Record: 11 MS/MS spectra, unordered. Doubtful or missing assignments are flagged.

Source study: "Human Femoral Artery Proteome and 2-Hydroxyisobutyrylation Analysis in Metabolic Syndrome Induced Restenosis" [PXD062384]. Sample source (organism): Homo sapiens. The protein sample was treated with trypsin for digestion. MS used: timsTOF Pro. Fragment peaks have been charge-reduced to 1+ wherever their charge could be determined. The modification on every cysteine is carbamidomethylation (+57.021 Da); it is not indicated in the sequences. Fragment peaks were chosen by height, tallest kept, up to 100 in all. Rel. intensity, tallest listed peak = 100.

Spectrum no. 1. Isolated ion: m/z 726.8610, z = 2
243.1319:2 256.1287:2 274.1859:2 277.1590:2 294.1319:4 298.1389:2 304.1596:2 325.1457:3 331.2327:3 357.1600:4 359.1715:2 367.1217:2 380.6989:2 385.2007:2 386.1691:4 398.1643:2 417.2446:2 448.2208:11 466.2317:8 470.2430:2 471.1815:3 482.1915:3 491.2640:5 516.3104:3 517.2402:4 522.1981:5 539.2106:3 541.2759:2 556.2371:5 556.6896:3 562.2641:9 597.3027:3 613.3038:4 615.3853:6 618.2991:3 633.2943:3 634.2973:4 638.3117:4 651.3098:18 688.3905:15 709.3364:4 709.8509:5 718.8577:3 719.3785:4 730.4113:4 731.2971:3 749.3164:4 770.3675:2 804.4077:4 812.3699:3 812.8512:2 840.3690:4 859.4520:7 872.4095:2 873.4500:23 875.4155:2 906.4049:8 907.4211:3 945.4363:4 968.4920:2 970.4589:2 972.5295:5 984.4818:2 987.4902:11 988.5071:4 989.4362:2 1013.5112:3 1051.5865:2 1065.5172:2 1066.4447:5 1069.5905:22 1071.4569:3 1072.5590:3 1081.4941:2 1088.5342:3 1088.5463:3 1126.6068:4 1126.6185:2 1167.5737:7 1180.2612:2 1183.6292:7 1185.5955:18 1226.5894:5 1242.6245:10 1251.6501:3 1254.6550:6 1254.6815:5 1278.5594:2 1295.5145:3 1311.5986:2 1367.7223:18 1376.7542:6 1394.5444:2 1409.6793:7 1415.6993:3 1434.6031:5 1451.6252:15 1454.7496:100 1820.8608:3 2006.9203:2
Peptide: [Glu->pyro-Glu]-EVGPTNADPVCLAK, probability 75% or something unlisted, probability 25%
Fragment ions: y8 = 873.4500; b7 = 651.3098; y11 = 1185.5955; b5-H2O = 448.2208; y9 = 987.4902; y12 = 1242.6245; b6-H2O = 562.2641; b5 = 466.2317; y11-H2O = 1167.5737; y4 = 491.2640; b10-NH3 = 945.4363; y12-NH3++ = 613.3038; b8-NH3 = 749.3164; int. PVC = 357.1600; y3 = 331.2327; y10 = 1088.5463; b7-H2O = 633.2943; int. GPT = 256.1287; int. PVCL = 470.2430; int. NADP = 398.1643; y9-NH3 = 970.4589

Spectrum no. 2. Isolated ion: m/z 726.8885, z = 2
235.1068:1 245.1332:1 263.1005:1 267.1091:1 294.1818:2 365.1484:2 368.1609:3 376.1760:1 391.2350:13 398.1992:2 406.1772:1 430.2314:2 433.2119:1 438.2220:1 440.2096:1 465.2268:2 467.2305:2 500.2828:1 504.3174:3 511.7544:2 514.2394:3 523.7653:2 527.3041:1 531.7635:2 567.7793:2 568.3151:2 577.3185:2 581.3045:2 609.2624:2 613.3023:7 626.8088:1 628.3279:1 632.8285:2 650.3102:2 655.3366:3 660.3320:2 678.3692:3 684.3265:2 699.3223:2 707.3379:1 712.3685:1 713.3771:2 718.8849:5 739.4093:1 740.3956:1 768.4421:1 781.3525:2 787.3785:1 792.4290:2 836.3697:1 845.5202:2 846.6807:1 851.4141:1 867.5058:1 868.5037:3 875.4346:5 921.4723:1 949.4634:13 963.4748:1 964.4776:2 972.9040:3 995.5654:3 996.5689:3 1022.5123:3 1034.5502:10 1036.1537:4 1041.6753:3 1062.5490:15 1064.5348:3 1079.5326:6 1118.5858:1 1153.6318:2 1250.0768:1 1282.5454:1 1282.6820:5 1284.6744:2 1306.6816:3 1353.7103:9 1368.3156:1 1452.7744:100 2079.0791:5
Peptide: VAEGTQVLELPFK with a sodium ion in place of a proton (+21.982 Da) (unlocalised), probability 90%
Fragment ions: precursor = 1452.7744; b10 = 1062.5490; b9 = 949.4634; y3 = 391.2350; a10 = 1034.5502; y12 = 1353.7103; y11 = 1282.6820; b12 = 1306.6816; y8 13C = 996.5689; y4 = 504.3174; y5 = 655.3366; y8 = 995.5654; y10 = 1153.6318; y10-H2O++ = 568.3151; y11-H2O++ = 632.8285; y10++ = 577.3185; y2 = 294.1818; y7 = 867.5058; b5-H2O = 440.2096; y6 = 768.4421; a9 = 921.4723

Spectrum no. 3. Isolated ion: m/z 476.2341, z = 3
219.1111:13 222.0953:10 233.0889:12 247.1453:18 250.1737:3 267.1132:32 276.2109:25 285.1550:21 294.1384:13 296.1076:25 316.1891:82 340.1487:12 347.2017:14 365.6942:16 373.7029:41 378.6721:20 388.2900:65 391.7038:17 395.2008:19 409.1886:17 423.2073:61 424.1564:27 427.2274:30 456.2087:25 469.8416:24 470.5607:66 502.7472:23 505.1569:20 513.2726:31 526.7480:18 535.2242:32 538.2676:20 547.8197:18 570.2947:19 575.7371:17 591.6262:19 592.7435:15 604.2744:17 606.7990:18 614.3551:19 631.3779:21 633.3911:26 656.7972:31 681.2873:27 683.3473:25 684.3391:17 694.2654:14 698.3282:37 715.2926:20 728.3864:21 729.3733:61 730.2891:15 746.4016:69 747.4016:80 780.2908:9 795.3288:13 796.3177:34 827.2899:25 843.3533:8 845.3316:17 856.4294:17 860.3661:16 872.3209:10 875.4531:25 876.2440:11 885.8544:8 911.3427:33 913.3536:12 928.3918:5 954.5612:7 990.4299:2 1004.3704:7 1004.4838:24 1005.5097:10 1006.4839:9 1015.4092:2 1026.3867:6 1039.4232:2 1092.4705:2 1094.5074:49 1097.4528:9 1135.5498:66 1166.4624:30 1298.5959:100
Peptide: KYMEEN[Deamidated]DQLKK, probability 99%
Fragment ions: y10 = 1298.5959; y5++ = 316.1891; y6 = 746.4016; precursor-NH3+++ = 470.5607; y9 = 1135.5498; y3 = 388.2900; b3 = 423.2073; y6-NH3 = 729.3733; y6++ = 373.7029; b6 = 796.3177; b7 = 911.3427; b4-NH3 = 535.2242; b5 = 681.2873; y7 = 875.4531; y8 = 1004.4838; y8++ = 502.7472; y5 = 631.3779; y6-H2O = 728.3864; int. MEEN[Deamidated] = 505.1569; y5-NH3 = 614.3551; b8 = 1039.4232

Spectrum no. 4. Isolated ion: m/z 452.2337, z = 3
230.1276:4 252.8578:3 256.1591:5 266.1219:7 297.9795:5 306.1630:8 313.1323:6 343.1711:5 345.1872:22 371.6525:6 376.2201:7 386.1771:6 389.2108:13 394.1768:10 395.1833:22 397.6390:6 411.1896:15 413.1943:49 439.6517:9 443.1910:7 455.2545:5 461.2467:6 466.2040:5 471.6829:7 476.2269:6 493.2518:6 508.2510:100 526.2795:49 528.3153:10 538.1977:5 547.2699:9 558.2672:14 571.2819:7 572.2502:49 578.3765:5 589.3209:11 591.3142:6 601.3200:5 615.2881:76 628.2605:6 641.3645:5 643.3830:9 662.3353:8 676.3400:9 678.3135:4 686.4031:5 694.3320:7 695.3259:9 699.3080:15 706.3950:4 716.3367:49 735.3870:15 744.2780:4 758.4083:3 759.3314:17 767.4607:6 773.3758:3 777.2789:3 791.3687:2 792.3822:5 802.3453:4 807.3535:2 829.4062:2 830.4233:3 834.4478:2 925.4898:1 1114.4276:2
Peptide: HQFLLTGD[Dehydrated]TQGR, probability 85% or something unlisted, probability 15%
Fragment ions: y6 = 615.2881; b3 = 413.1943; b4 = 526.2795; y7 = 716.3367; b3-H2O = 395.1833; y7-NH3 = 699.3080; y5 = 558.2672; b2 = 266.1219; y4 = 461.2467; y3-NH3 = 343.1711; y8 = 829.4062; y9-NH3 = 925.4898

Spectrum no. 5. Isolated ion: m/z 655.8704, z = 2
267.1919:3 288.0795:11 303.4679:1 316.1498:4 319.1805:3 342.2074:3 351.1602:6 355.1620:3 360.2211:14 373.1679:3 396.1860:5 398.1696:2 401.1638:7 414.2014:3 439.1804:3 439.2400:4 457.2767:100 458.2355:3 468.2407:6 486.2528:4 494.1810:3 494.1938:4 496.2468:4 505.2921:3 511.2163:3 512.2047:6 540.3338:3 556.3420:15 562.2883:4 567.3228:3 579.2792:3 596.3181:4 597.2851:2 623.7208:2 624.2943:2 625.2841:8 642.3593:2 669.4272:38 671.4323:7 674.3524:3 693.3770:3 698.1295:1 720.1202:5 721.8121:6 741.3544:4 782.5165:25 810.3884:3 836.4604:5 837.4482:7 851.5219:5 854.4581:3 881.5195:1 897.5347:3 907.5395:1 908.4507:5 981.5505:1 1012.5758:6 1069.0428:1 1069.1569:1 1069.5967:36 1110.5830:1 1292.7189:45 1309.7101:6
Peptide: QIGDN[Deamidated]LIVPGGVK, probability 99%
Fragment ions: y5 = 457.2767; y7 = 669.4272; y11 = 1069.5967; y8 = 782.5165; y6 = 556.3420; y4 = 360.2211; int. GDN[Deamidated] = 288.0795; b6-NH3 = 625.2841; int. IGDN[Deamidated] = 401.1638; b8-NH3 = 837.4482; y10 = 1012.5758; b5-NH3 = 512.2047; b8-H2O = 836.4604; b4-H2O = 396.1860; b4 = 414.2014; y9 = 897.5347; b8 = 854.4581; b5-H2O = 511.2163; b6-H2O = 624.2943

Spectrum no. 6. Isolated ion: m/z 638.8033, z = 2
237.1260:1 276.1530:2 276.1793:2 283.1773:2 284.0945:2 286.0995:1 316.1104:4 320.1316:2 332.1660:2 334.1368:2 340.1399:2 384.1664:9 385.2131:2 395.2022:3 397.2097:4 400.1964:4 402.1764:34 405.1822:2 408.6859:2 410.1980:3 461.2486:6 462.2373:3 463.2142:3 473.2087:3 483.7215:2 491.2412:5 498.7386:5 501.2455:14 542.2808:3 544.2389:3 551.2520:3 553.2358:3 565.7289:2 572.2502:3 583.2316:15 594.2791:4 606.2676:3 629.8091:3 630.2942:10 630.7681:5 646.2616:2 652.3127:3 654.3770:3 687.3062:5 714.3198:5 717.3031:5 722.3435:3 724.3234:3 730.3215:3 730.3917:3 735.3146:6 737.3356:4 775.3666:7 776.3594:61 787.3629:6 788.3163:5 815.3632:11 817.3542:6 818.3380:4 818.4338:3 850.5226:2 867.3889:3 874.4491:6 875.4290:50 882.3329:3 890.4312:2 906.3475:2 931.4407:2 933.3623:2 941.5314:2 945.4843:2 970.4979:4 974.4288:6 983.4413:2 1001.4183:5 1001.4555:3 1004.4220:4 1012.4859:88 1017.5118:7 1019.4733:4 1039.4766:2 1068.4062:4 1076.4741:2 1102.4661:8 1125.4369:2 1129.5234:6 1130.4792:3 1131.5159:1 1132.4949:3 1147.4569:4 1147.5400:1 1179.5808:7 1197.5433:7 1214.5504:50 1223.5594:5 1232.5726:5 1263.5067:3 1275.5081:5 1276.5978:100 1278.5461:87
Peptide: TYHVGEQWQ[Deamidated]K, probability 95%
Fragment ions: precursor = 1276.5978; y8 = 1012.4859; y6 = 776.3594; y7 = 875.4290; b3 = 402.1764; b4 = 501.2455; b7 = 815.3632; precursor-NH3++ = 630.2942; b3-H2O = 384.1664; b6 = 687.3062; int. YHV = 400.1964; y3 = 462.2373; b8 = 1001.4555; b9 = 1130.4792; b8-H2O = 983.4413; y2 = 276.1530; a2 = 237.1260

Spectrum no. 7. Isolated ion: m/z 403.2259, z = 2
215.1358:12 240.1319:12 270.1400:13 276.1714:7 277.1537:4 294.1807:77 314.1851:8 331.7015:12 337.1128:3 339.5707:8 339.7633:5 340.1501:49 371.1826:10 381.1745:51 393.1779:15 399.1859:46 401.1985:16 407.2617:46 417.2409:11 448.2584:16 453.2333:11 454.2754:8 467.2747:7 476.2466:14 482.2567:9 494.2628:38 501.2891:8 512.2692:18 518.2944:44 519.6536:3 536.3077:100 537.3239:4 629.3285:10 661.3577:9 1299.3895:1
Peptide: S[Dehydrated]TVELFK, probability 40% or ST[Dehydrated]VELFK, probability 40% or something unlisted, probability 20%
Fragment ions (first sequence): y4 = 536.3077; y2 = 294.1807; b4-H2O = 381.1745; y3 = 407.2617; b4 = 399.1859; y4-H2O = 518.2944; b5-H2O = 494.2628; b5 = 512.2692; b3 = 270.1400; y2-H2O = 276.1714; y2-NH3 = 277.1537

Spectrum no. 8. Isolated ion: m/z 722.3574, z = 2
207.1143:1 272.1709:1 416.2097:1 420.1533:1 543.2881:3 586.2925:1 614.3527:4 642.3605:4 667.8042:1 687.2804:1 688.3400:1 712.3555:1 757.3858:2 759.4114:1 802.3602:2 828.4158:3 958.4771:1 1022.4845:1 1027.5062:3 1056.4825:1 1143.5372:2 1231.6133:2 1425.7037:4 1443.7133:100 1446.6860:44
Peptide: KATDAEADVASLN[Ammonia-loss]R, probability 35% or something unlisted, probability 65%
Fragment ions: precursor = 1443.7133; y6 = 642.3605; y8 = 828.4158; y5 = 543.2881; b8 = 802.3602; y11 = 1143.5372; y7 = 757.3858; b4 = 416.2097

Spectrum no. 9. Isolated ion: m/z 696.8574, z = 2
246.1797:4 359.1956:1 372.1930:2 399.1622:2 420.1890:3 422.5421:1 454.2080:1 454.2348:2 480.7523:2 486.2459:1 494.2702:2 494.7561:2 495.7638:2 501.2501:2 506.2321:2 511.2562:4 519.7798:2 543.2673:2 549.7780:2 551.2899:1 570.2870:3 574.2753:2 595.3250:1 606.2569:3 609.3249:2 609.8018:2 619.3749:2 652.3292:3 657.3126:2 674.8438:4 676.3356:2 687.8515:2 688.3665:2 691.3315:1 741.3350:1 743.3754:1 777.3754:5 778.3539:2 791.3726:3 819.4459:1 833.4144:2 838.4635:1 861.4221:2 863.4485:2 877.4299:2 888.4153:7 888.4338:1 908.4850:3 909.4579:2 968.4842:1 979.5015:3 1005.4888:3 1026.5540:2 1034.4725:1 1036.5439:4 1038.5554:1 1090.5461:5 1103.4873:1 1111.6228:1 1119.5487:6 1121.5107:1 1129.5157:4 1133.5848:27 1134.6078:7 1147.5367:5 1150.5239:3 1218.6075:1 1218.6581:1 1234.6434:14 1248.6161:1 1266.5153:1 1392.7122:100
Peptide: ASTPGAAAQIQEVK with a sodium ion in place of a proton (+21.982 Da); the site is not settled, probability 40% or something unlisted, probability 60%
Fragment ions: precursor = 1392.7122; y11 = 1133.5848; y12 = 1234.6434; a12 = 1119.5487; b12 = 1147.5367; b12-H2O = 1129.5157; y2 = 246.1797; y10 = 1036.5439; y9 = 979.5015; y8 = 908.4850; y13-H2O++ = 652.3292; precursor-H2O++ = 687.8515; y7-H2O = 819.4459

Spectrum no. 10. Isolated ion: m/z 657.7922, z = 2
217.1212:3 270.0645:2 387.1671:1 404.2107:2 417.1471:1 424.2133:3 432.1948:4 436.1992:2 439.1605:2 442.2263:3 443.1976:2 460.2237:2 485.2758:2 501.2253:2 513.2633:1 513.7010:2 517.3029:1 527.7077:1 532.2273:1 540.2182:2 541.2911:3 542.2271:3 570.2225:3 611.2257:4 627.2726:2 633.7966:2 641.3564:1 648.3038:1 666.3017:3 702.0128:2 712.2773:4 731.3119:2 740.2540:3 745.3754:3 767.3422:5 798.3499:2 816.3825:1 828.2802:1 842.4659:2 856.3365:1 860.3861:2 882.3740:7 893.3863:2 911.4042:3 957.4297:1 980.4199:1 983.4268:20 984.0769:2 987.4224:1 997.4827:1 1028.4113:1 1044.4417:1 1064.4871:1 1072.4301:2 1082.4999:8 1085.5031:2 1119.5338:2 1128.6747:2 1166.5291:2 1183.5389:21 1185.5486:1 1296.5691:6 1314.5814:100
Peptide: MTVTDQVNCPK + a sodium ion in place of a proton (+21.982 Da) (site open), probability 90%
Fragment ions: precursor = 1314.5814; y10 = 1183.5389; y8 = 983.4268; y9 = 1082.4999; y7 = 882.3740; a5 = 542.2271; b8 = 911.4042; y6 = 745.3754; b5 = 570.2225; b8-H2O = 893.3863; y10-NH3 = 1166.5291; y3-NH3 = 387.1671; y9-H2O = 1064.4871

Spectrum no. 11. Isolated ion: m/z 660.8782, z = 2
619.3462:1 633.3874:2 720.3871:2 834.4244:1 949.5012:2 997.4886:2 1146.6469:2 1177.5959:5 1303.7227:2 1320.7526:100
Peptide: no reliable match